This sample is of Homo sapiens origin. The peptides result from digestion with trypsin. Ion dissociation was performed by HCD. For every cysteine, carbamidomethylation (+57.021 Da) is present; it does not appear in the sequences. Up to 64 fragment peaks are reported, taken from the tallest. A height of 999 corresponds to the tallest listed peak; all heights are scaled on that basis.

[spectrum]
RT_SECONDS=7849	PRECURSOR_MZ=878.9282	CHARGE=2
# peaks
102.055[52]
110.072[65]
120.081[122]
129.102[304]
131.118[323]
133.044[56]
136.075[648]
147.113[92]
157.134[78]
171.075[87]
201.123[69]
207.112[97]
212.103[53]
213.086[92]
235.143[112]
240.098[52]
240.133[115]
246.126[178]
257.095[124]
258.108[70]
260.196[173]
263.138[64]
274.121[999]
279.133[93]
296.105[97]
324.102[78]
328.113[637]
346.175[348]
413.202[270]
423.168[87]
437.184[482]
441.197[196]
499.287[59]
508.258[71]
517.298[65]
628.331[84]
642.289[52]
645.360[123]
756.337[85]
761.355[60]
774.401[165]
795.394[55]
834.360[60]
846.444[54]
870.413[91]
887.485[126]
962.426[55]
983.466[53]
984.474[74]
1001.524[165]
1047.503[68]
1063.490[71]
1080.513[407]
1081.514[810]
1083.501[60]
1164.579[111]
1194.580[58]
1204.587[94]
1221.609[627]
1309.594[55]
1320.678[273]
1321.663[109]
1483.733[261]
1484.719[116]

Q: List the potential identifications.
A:
1. LCYVGYNIEQEQKL (99%)

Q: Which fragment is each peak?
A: 274.121 (b2+) | 136.075 (Imm-Y) | 1221.609 (y10+) | 437.184 (b3+) | 1320.678 (y11+) | 1483.733 (y12+) | 246.126 (a2+) | 260.196 (y2+) | 774.401 (y6+) | 1001.524 (y8+) | 887.485 (y7+) | 645.360 (y5+) | 235.143 (int(YV-CO)) | 1164.579 (y9+) | 296.105 (int(CY-CO)) | 1204.587 (y10-NH3+) | 870.413 (prec-NH3++) | 423.168 (int(CYV)) | 756.337 (b6+) | 628.331 (y5-NH3+) | 324.102 (int(CY)) | 258.108 (int(EQ)) | 517.298 (y4+) | 263.138 (int(YV)) | 499.287 (y4-H2O+) | 133.044 (Imm-C(cam)) | 983.466 (b8+) | 240.098 (int(EQ-H2O)) | 102.055 (Imm-E)

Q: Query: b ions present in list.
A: b2, b3, b6 and b8.

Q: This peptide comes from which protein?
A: Actin-related protein 2 (ACTR2, P61160), residues 220 to 233.